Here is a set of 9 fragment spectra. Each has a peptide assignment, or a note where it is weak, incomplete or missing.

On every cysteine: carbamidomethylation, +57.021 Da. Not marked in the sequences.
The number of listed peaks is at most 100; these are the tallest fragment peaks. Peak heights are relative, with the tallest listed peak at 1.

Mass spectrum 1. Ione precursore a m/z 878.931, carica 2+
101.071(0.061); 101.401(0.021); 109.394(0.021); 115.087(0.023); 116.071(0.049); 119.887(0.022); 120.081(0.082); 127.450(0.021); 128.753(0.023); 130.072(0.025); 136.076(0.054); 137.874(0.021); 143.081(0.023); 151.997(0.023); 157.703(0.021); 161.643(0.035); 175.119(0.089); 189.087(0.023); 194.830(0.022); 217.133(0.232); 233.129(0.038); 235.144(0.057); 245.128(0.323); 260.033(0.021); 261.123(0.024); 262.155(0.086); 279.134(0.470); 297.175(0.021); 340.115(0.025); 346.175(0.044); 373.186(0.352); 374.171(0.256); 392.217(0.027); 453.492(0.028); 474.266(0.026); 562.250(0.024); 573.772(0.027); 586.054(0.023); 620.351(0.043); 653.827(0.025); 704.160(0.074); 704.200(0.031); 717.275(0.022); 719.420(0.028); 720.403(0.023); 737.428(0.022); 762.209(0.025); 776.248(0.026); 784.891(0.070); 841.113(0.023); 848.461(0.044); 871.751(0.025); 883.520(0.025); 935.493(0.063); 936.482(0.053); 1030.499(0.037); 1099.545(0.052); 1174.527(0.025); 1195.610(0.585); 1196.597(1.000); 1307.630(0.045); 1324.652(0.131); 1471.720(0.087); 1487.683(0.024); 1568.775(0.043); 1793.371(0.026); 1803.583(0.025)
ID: STPFQ(+0.98)PYSEVFGLQR
Reliability: 90%
Explained peaks: 175.119 (y1), 620.351 (y5), 719.420 (y6), 848.461 (y7), 935.493 (y8), 1195.610 (y10), 1324.652 (y11), 1471.720 (y12), 1568.775 (y13), 784.891 (y13++), 189.087 (b2), 562.250 (b5), 1307.630 (y11-NH3), 653.827 (y11-H2O++), 346.175 (TPF internal), 374.171 (PFQ(+0.98) internal), 101.071 (imm. Q), 120.081 (imm. F), 136.076 (imm. Y)

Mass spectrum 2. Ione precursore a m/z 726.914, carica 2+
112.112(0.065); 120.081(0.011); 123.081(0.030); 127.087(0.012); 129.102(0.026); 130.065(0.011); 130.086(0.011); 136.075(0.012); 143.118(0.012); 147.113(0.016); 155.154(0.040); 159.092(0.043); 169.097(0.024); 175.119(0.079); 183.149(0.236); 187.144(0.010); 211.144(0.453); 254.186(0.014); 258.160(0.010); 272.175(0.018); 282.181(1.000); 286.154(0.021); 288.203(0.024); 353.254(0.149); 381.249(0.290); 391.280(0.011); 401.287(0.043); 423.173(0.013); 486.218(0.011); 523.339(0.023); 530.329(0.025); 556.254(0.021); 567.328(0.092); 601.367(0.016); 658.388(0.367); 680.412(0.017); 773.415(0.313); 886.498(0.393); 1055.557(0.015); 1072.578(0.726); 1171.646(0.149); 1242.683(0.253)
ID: (+26.02)-IAAVWLDGAELLR
Reliability: 85%
Explained peaks: 175.119 (y1), 288.203 (y2), 401.287 (y3), 530.329 (y4), 601.367 (y5), 658.388 (y6), 773.415 (y7), 886.498 (y8), 1072.578 (y9), 1171.646 (y10), 1242.683 (y11), 211.144 (b2), 282.181 (b3), 381.249 (b4), 567.328 (b5), 680.412 (b6), 1055.557 (y9-NH3), 112.112 (a1), 183.149 (a2), 254.186 (a3), 353.254 (a4), 258.160 (VW-CO internal), 286.154 (VW internal), 159.092 (imm. W)

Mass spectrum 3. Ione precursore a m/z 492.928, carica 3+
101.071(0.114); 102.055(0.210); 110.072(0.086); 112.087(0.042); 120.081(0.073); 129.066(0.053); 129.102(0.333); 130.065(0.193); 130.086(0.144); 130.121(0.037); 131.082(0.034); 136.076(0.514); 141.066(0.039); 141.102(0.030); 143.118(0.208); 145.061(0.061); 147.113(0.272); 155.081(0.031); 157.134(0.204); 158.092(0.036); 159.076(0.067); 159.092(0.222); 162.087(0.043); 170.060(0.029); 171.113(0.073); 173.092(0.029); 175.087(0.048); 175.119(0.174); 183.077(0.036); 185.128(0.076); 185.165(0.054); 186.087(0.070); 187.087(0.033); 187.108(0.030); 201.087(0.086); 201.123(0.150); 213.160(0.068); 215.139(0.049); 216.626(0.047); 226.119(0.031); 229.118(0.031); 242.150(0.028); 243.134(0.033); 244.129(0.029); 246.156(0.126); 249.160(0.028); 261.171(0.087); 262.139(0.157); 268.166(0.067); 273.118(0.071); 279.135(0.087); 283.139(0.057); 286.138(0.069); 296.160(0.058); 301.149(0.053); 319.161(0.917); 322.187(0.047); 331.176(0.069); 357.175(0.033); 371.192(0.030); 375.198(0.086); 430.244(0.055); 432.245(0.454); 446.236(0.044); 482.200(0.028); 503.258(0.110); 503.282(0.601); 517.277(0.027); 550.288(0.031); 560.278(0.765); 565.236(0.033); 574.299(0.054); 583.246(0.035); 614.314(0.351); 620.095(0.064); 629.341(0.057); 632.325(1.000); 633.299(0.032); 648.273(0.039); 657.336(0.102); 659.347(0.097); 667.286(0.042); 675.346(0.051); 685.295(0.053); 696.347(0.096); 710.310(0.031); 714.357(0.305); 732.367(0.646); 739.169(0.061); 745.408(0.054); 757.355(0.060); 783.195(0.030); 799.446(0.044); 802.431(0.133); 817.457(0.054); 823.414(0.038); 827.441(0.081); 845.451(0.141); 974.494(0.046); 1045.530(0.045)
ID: KW(+15.99)VSGTGIEAIGDK
Reliability: 75%
Explained peaks: 147.113 (y1), 262.139 (y2), 319.161 (y3), 432.245 (y4), 216.626 (y4++), 503.282 (y5), 632.325 (y6), 745.408 (y7), 802.431 (y8), 331.176 (b2), 430.244 (b3), 517.277 (b4), 574.299 (b5), 675.346 (b6), 732.367 (b7), 845.451 (b8), 974.494 (b9), 1045.530 (b10), 129.102 (y1-H2O), 130.086 (y1-NH3), 244.129 (y2-H2O), 301.149 (y3-H2O), 614.314 (y6-H2O), 657.336 (b6-H2O), 714.357 (b7-H2O), 827.441 (b8-H2O), 817.457 (a8), 131.082 (GT-CO internal), 141.066 (GT-H2O internal), 143.118 (GI-CO internal), 145.061 (SG internal), 157.134 (AI-CO internal), 159.076 (GT internal), 171.113 (GI internal), 173.092 (EA-CO internal), 183.077 (EA-H2O internal), 185.128 (AI internal), 187.108 (VS internal), 201.087 (EA internal), 215.139 (IE-CO internal), 242.150 (AIG internal), 243.134 (IE internal), 286.138 (IGD internal), 357.175 (AIGD internal), 371.192 (GIEA internal), 102.055 (imm. E), 159.092 (imm. W)

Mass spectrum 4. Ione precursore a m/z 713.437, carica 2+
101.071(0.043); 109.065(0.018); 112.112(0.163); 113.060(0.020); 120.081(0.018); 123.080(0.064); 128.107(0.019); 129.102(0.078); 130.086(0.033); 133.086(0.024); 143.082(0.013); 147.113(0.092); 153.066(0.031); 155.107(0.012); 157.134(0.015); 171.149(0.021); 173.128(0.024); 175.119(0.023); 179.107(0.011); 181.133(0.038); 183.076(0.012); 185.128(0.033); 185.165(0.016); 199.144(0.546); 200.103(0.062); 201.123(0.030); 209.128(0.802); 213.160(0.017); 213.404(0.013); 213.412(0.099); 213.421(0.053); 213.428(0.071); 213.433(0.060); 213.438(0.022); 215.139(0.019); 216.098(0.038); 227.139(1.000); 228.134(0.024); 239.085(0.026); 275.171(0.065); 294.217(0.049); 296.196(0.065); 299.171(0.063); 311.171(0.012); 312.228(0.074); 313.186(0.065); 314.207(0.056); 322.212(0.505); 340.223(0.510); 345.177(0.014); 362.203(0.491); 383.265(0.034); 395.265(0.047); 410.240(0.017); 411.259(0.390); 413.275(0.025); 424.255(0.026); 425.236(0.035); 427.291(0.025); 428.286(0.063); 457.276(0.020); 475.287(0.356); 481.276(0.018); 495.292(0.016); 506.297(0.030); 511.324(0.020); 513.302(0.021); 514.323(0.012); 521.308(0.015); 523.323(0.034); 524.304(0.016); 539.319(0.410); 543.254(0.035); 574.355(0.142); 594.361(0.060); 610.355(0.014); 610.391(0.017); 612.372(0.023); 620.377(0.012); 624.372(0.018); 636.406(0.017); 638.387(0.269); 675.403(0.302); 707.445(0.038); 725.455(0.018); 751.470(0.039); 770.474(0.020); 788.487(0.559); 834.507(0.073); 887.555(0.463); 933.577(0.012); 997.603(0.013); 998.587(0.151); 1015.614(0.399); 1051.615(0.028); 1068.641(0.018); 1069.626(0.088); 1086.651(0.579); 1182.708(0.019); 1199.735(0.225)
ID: (+26.02)-LSIAQVLTVISQK
Reliability: 90%
Explained peaks: 147.113 (y1), 275.171 (y2), 362.203 (y3), 475.287 (y4), 574.355 (y5), 675.403 (y6), 788.487 (y7), 887.555 (y8), 1015.614 (y9), 1086.651 (y10), 1199.735 (y11), 227.139 (b2), 340.223 (b3), 411.259 (b4), 539.319 (b5), 638.387 (b6), 751.470 (b7), 129.102 (y1-H2O), 130.086 (y1-NH3), 345.177 (y3-NH3), 457.276 (y4-H2O), 770.474 (y7-H2O), 997.603 (y9-H2O), 998.587 (y9-NH3), 1068.641 (y10-H2O), 1069.626 (y10-NH3), 1182.708 (y11-NH3), 209.128 (b2-H2O), 322.212 (b3-H2O), 521.308 (b5-H2O), 620.377 (b6-H2O), 834.507 (b8-H2O), 933.577 (b9-H2O), 112.112 (a1), 199.144 (a2), 312.228 (a3), 383.265 (a4), 511.324 (a5), 610.391 (a6), 157.134 (IA-CO internal), 173.128 (SI-CO internal), 185.128 (IA internal), 185.165 (VL-CO internal), 200.103 (AQ internal), 201.123 (SI internal), 213.160 (VL internal), 215.139 (LT internal), 216.098 (SQ internal), 228.134 (QV internal), 296.196 (VLT-H2O internal), 299.171 (AQV internal), 313.186 (IAQ internal), 314.207 (VLT internal), 413.275 (VLTV internal), 427.291 (LTVI internal), 101.071 (imm. Q)

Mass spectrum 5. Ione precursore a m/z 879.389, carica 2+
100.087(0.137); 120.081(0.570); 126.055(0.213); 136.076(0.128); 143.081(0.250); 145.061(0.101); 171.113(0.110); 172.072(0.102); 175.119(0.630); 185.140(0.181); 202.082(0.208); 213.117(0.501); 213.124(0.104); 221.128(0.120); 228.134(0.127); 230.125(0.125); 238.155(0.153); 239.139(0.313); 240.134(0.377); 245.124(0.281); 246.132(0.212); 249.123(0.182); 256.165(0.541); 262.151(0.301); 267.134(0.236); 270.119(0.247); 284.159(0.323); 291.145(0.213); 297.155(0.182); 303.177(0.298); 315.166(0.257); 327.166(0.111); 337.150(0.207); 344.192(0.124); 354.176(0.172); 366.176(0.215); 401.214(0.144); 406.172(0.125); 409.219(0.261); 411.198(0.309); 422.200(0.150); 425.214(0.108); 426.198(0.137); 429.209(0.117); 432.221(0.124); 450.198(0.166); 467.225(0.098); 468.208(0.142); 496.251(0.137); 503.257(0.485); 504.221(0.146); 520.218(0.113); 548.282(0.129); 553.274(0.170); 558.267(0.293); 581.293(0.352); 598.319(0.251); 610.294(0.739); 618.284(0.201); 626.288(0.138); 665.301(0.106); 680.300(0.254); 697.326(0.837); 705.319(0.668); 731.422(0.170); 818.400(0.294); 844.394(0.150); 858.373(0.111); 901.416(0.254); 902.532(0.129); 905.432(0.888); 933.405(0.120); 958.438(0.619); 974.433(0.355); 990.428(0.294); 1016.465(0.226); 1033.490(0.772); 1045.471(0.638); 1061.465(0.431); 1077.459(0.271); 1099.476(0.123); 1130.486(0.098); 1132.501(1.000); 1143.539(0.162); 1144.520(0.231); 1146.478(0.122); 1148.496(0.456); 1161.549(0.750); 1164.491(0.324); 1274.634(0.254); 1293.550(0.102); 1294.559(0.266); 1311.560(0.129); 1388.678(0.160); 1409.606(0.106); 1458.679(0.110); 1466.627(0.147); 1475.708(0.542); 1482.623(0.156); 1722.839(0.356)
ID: RSSEGFEEHSNSFSR via the M+2 peak
Reliability: 75%
Explained peaks: 175.119 (y1), 262.151 (y2), 409.219 (y3), 496.251 (y4), 610.294 (y5), 697.326 (y6), 1146.478 (b10), 245.124 (y2-NH3), 680.300 (y6-NH3), 303.177 (a3), 120.081 (imm. F)

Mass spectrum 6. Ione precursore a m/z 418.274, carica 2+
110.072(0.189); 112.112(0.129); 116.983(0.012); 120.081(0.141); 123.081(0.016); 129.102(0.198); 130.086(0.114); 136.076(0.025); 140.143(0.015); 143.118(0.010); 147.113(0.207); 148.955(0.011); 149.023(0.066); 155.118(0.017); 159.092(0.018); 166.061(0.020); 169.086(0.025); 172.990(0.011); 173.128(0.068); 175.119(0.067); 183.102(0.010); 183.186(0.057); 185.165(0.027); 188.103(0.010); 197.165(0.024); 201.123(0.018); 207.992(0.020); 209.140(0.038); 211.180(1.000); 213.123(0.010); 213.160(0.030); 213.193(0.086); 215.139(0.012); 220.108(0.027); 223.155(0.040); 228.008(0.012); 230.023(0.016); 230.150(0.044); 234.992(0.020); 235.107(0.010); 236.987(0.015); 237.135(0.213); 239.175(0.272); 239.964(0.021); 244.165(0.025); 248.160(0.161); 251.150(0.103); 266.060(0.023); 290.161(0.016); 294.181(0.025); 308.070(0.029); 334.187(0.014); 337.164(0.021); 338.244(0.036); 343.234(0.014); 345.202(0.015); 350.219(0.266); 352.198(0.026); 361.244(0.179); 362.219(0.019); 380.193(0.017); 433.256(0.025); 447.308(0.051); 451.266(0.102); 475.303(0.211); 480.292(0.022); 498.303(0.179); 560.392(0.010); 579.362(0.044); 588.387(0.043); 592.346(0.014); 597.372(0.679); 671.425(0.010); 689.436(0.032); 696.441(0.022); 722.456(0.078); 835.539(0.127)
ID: (+26.02)-LVVHITK
Reliability: 80%
Explained peaks: 147.113 (y1), 248.160 (y2), 361.244 (y3), 498.303 (y4), 597.372 (y5), 696.441 (y6), 239.175 (b2), 338.244 (b3), 475.303 (b4), 588.387 (b5), 689.436 (b6), 129.102 (y1-H2O), 130.086 (y1-NH3), 230.150 (y2-H2O), 343.234 (y3-H2O), 480.292 (y4-H2O), 579.362 (y5-H2O), 671.425 (b6-H2O), 112.112 (a1), 211.180 (a2), 447.308 (a4), 560.392 (a5), 835.539 (parent), 209.140 (VH-CO internal), 215.139 (IT internal), 223.155 (HI-CO internal), 237.135 (VH internal), 251.150 (HI internal), 334.187 (HIT-H2O internal), 350.219 (VHI internal), 352.198 (HIT internal), 451.266 (VHIT internal), 110.072 (imm. H)

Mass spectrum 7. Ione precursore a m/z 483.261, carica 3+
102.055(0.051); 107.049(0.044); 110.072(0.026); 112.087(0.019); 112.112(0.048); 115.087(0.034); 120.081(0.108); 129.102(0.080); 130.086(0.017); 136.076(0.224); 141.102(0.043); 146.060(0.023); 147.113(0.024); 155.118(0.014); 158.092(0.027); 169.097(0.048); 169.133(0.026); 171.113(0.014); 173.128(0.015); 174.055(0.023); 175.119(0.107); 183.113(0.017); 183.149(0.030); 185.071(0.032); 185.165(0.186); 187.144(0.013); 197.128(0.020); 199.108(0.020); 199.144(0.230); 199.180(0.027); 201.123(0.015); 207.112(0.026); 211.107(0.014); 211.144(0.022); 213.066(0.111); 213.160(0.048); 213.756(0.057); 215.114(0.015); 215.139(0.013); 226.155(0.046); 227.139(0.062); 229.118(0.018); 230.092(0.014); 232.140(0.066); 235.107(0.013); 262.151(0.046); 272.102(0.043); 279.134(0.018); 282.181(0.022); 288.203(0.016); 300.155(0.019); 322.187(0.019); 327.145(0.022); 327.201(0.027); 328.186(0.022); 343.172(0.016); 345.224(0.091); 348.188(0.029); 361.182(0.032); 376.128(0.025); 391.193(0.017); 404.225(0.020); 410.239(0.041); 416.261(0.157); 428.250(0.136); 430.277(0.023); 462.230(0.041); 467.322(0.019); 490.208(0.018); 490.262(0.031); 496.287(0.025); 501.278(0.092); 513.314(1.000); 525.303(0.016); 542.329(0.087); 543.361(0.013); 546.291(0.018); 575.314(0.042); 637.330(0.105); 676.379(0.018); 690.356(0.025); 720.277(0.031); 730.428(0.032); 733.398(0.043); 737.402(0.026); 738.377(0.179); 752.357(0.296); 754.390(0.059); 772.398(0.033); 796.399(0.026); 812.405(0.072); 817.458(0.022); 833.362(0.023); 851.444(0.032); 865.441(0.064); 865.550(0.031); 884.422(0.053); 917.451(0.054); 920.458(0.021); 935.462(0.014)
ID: KPTTPW(+3.99)GYPALGR
Reliability: 90%
Explained peaks: 175.119 (y1), 232.140 (y2), 345.224 (y3), 416.261 (y4), 513.314 (y5), 676.379 (y6), 733.398 (y7), 226.155 (b2), 327.201 (b3), 428.250 (b4), 525.303 (b5), 772.398 (b7), 935.462 (b8), 637.330 (b12++), 158.092 (y1-NH3), 215.114 (y2-NH3), 496.287 (y5-NH3), 410.239 (b4-H2O), 754.390 (b7-H2O), 917.451 (b8-H2O), 141.102 (PA-CO internal), 169.097 (PA internal), 171.113 (LG internal), 199.108 (PT internal), 282.181 (PAL internal), 300.155 (PTT internal), 112.087 (imm. R-NH3), 136.076 (imm. Y)

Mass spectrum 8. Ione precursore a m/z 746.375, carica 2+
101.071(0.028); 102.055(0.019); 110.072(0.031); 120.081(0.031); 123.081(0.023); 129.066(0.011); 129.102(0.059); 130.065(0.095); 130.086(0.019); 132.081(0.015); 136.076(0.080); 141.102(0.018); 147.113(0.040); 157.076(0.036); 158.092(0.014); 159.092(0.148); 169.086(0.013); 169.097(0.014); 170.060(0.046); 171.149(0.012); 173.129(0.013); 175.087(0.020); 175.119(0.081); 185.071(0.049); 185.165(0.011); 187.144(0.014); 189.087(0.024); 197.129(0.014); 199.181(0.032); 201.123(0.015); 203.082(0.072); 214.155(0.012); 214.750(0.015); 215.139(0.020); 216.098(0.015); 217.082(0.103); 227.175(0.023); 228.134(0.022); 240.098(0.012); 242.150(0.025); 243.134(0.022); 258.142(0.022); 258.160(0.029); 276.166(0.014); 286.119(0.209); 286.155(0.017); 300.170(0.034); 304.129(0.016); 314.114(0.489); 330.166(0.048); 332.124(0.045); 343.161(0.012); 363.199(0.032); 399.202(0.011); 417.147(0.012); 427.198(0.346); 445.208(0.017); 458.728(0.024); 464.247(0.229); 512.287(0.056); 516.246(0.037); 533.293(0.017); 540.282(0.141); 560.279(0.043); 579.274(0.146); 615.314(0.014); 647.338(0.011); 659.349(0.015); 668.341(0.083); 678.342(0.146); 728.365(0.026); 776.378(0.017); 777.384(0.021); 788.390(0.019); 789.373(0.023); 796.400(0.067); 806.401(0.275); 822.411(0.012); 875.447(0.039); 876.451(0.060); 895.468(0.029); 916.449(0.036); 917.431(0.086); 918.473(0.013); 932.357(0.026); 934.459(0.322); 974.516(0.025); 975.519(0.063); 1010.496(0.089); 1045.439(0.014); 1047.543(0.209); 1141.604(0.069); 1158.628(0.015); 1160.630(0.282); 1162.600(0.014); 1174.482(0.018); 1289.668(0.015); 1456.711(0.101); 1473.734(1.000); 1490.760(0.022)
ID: SEIWVVENGTVEK via the M+2 peak
Reliability: 90%
Explained peaks: 147.113 (y1), 533.293 (y5), 647.338 (y6), 776.378 (y7), 875.447 (y8), 974.516 (y9), 217.082 (b2), 330.166 (b3), 516.246 (b4), 615.314 (b5), 129.102 (y1-H2O), 130.086 (y1-NH3), 258.142 (y2-H2O), 189.087 (a2), 102.055 (imm. E), 159.092 (imm. W), 777.384 (y7 13C), 876.451 (y8 13C), 975.519 (y9 13C)

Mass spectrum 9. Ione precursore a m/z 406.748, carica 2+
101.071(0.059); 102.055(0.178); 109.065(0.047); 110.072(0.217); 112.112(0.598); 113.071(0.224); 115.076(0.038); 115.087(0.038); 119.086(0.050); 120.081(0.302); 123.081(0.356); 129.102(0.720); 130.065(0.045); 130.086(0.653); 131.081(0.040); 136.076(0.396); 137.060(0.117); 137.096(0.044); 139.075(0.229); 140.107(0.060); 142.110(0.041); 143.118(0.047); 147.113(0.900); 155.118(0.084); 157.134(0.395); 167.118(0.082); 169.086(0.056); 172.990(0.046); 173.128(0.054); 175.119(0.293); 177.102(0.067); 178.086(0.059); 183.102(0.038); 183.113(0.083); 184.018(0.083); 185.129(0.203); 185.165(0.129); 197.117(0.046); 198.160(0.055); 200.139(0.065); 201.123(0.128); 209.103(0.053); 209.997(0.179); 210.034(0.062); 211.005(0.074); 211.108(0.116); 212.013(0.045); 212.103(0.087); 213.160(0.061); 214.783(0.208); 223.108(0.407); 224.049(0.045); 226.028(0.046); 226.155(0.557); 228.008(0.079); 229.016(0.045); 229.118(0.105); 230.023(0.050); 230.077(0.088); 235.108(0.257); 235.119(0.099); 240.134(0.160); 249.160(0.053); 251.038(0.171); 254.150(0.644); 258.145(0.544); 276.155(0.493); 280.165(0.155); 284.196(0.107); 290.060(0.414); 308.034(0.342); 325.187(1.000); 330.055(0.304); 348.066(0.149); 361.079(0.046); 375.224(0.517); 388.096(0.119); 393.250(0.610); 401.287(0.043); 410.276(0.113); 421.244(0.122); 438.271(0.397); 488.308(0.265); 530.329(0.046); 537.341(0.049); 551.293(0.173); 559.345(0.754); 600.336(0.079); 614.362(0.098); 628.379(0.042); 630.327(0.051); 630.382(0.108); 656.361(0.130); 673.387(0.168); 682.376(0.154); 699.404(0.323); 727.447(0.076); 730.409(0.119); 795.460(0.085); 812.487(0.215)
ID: (+26.02)-LNALVEK
Reliability: 90%
Explained peaks: 147.113 (y1), 276.155 (y2), 375.224 (y3), 488.308 (y4), 559.345 (y5), 673.387 (y6), 140.107 (b1), 254.150 (b2), 325.187 (b3), 438.271 (b4), 537.341 (b5), 129.102 (y1-H2O), 130.086 (y1-NH3), 258.145 (y2-H2O), 656.361 (y6-NH3), 421.244 (b4-NH3), 112.112 (a1), 226.155 (a2), 410.276 (a4), 812.487 (parent), 157.134 (AL-CO internal), 185.129 (AL internal), 185.165 (LV-CO internal), 201.123 (VE-CO internal), 211.108 (VE-H2O internal), 213.160 (LV internal), 229.118 (VE internal), 284.196 (ALV internal), 102.055 (imm. E)

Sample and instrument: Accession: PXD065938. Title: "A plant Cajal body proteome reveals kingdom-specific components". The sample comes from Nicotiana benthamiana. The proteins had been digested by trypsin. Fragment peaks have been charge-reduced to 1+ wherever their charge could be determined.